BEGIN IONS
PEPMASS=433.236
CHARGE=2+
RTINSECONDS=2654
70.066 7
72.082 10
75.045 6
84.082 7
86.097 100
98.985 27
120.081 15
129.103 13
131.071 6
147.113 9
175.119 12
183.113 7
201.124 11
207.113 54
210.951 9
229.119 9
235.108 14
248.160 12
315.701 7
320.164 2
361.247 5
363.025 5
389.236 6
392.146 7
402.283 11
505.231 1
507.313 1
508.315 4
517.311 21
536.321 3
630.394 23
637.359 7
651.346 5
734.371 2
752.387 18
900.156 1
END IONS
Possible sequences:
* LDEFLTK (confident)
PTMs: none | Elemental formula: C40H64N8O13 | Explained intensity: 48% | Cleavages seen: 6 of 6 | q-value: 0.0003 | Source protein: Merozoite surface protein 1 (MSP1, Q8I0U8) | Residues: 803-809 | Observed mass: 864.457 Da
Labelled peaks: 147.113 is y1, 248.160 is y2, 361.247 is y3, 508.315 is y4, 637.359 is y5, 752.387 is y6, 229.119 is b2, 505.231 is b4, 129.103 is y1-H2O, 734.371 is y6-H2O, 201.124 is a2, 392.146 is int(DEF), 84.082 is immonium K-NH3, 86.097 is immonium L/I, 120.081 is immonium F

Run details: The sample analysed here came from Plasmodium falciparum 3D7. The sample: strain: 3D7. Proteolysis: trypsin. Instrument: Q Exactive HF-X; fragmentation: HCD.